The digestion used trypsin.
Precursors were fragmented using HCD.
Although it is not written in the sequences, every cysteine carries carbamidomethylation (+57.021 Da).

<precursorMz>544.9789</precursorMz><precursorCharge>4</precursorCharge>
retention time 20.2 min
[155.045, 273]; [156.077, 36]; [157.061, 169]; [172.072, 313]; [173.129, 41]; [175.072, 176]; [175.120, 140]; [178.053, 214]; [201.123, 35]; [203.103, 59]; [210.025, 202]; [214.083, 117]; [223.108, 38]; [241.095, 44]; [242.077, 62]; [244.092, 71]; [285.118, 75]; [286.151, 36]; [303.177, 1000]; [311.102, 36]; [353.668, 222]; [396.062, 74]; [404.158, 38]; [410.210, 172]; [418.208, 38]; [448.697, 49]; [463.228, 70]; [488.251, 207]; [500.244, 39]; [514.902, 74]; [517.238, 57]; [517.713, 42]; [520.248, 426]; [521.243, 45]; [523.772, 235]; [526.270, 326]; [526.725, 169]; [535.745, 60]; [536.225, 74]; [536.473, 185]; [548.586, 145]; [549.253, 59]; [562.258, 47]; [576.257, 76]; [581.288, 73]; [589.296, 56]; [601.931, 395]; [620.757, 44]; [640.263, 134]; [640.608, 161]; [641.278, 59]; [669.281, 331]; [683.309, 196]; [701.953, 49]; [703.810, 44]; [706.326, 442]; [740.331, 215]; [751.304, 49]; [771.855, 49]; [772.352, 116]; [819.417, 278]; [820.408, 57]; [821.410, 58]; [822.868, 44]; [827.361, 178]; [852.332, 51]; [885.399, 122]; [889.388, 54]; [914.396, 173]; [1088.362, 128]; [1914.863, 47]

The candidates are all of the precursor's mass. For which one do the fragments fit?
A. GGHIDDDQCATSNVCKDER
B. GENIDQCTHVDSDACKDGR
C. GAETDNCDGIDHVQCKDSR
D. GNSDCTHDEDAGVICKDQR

D, sequence GNSDCTHDEDAGVICKDQR. Matches (b and y ions) = 1 for A, 3 for B, 2 for C and 17 for D.

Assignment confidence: 99%
Matched peaks: y_1 at 175.120 | y_2 at 303.177 | y_3 at 418.208 | y_5 at 706.326 | y_5 2+ at 353.668 | y_6 at 819.417 | y_6 2+ at 410.210 | y_8 2+ at 488.251 | y_9 2+ at 523.772 | y_10 2+ at 581.288 | y_13 2+ at 771.855 | y_13 3+ at 514.902 | y_14 3+ at 548.586 | y_15 3+ at 601.931 | y_16 3+ at 640.263 | y_17 3+ at 669.281 | b_2 at 172.072 | y_2-NH3 at 286.151 | b_2-NH3 at 155.045 | b_3-H2O at 241.095 | b_3-NH3 at 242.077 | int(DQ) at 244.092 | int(CKD) at 404.158